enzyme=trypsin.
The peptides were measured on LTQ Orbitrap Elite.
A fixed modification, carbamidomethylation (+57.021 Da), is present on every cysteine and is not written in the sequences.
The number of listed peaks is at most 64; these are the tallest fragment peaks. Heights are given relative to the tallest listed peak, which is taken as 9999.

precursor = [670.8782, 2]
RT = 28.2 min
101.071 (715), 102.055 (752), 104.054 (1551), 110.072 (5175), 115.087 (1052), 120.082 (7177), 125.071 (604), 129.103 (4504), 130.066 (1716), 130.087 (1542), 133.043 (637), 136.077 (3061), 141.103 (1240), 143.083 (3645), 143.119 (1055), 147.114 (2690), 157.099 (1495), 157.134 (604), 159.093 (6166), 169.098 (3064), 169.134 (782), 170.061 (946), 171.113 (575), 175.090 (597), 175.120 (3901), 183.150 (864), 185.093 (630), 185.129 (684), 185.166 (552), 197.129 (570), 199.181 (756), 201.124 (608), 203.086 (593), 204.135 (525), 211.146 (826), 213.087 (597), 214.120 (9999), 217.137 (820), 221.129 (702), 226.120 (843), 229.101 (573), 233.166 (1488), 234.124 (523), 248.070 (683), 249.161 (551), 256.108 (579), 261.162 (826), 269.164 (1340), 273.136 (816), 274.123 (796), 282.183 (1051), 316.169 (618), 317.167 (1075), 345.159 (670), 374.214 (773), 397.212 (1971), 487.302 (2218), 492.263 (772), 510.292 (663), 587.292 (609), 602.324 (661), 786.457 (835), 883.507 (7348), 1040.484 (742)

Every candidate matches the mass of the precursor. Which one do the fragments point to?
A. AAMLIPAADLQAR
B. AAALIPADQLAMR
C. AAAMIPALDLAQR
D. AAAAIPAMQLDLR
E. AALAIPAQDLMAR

(C)

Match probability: 99%
Peak assignments: imm(Q) at 101.07, imm(M) at 104.05, a2 at 115.09, b2-18 at 125.07, b2 at 143.08, y1 at 175.12, b3 at 214.12, internal-AAM at 274.12, internal-IPA at 282.18, internal-AMI at 316.17, a4 at 317.17, b4 at 345.16, y3 at 374.21, internal-PALD at 397.21, y4 at 487.30, internal-PALDL at 510.29, y7 at 786.46, y8 at 883.51